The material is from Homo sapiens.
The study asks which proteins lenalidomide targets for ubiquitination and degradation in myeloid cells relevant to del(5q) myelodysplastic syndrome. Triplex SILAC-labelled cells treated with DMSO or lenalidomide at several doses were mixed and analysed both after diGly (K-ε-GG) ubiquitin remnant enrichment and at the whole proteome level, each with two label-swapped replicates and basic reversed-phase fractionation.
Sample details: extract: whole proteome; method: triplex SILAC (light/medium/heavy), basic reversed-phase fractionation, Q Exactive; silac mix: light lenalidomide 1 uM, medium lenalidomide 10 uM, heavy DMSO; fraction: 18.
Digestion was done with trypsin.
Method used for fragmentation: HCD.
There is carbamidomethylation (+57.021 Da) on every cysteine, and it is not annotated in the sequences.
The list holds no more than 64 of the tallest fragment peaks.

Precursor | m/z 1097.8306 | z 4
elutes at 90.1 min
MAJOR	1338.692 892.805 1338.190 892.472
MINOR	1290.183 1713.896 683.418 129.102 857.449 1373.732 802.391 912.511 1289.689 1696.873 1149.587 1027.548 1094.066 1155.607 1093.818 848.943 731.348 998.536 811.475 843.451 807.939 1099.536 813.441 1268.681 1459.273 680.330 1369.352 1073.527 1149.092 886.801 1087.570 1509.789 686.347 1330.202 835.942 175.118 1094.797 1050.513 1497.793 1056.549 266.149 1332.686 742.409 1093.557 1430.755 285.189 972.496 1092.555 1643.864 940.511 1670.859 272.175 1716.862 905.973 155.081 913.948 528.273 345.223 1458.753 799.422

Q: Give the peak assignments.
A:
175.118	y1
266.149	internal-APP
285.189	b2
345.223	y3
528.273	b4
683.418	y6
686.347	b12(2+)
742.409	b6
799.422	b7
811.475	y7
813.441	y14(2+)
848.943	b16-NH3(2+)
857.449	b16(2+)
892.472	y24(3+)
892.805	y24(3+) iso1
905.973	b17(2+)
912.511	b8
940.511	y8
998.536	y18(2+)
1027.548	y9
1093.557	precursor-NH3(4+)
1149.092	y20(2+)
1149.587	y20(2+) iso1
1155.607	y10
1268.681	y11
1289.689	y23(2+)
1290.183	y23(2+) iso1
1338.190	y24(2+)
1338.692	y24(2+) iso1
1373.732	y25(2+)
1458.753	y27(2+)
1497.793	y13
1696.873	b16-NH3
1713.896	b16

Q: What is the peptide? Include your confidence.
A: {"(+43.01)-KINELTGIKESDTGLAPPALWDLAADKQTLQSEQPLQVAR": "99%"}

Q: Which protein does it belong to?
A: 26S proteasome regulatory subunit 7 (PSMC2, P35998), residues 58 to 97.

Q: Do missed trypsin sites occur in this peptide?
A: The enzyme failed to cut after K1, K9 and K27, giving a count of 3.